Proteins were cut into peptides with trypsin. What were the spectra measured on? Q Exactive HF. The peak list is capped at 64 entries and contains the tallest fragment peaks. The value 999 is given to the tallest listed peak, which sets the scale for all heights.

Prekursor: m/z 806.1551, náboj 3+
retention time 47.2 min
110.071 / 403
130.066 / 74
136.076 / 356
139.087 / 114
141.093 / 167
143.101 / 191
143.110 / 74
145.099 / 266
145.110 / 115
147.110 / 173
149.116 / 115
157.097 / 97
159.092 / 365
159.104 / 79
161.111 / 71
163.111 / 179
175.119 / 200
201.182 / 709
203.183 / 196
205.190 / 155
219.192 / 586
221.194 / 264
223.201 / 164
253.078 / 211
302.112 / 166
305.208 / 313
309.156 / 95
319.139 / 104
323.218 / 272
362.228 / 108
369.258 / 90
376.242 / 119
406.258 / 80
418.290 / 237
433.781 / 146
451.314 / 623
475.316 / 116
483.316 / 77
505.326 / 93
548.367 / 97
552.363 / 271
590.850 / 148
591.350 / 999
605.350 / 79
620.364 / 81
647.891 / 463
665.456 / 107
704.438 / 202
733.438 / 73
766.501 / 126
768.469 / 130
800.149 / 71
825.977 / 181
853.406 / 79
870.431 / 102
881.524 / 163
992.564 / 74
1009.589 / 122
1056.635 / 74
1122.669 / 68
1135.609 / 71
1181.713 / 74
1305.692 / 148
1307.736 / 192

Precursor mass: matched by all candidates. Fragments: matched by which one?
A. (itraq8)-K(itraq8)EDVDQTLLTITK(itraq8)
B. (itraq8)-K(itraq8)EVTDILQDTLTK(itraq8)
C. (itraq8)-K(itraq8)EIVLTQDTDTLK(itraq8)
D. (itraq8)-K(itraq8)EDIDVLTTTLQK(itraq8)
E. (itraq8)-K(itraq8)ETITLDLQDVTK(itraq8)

Which one? B, (itraq8)-K(itraq8)EVTDILQDTLTK(itraq8).

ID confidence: secure, 99%
Interpreted peaks: 369.26: b1++ | 433.78: b2++ | 451.31: y1+ | 483.32: b3++ | 552.36: y2+ | 591.35: b5++ | 647.89: b6++ | 665.46: y3+ | 704.44: b7++ | 766.50: y4+ | 768.47: b8++ | 800.15: p-H2O+++ | 825.98: b9++ | 881.52: y5+ | 992.56: y6-NH3+ | 1009.59: y6+ | 1122.67: y7+ | 1181.71: b5+